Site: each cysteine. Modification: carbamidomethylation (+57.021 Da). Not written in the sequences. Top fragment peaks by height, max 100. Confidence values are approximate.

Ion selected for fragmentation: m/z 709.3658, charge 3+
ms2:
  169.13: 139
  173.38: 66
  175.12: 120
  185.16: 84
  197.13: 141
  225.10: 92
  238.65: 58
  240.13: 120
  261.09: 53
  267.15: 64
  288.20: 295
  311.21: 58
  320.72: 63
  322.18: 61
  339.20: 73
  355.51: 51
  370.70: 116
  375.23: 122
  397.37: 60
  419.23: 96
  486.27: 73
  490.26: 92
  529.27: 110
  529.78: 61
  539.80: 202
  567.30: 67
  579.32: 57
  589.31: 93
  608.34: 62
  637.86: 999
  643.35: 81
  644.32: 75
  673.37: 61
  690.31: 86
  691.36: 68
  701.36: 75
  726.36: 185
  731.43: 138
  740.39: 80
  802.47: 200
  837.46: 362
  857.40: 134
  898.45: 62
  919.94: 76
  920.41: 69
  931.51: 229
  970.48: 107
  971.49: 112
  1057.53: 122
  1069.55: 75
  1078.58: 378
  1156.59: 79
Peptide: KISHYEEAVVLMHWDLR
Confidence: 0.90
Modified residues: none | Molecular formula: C97H148N26O26S | Calculated mass: 2125.0779 Da | Mass error: -1.1 ppm | Bonds covered: 7 of 16 | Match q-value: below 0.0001 | From protein: Metal-dependent carboxypeptidase (BATR1942_08895, A0ABN3ZD92) | Residues: 16-32 | Protein's organism: Bacillus atrophaeus | Observed mass: 2125.076 Da | Order taken from the database: K1-V9, W14-D15
Assigned peaks: 175.12 y1+; 288.20 y2+; 311.21 b3-H2O+; 529.27 b9++; 589.31 y4+; 726.36 y5+; 857.40 y6+; 919.94 b15++; 970.48 y7+; 971.49 y7+ M+1; 1057.53 b9+; 1069.55 y8+; 1156.59 b10+

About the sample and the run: The sample was prepared from Bacillus atrophaeus ATCC 9372. Experimental condition: strain: ATCC 9372; material: spores; extract: SDS-PAGE single band, trypsin digest. Peptides were generated by digestion with trypsin. Measured on Q Exactive HF.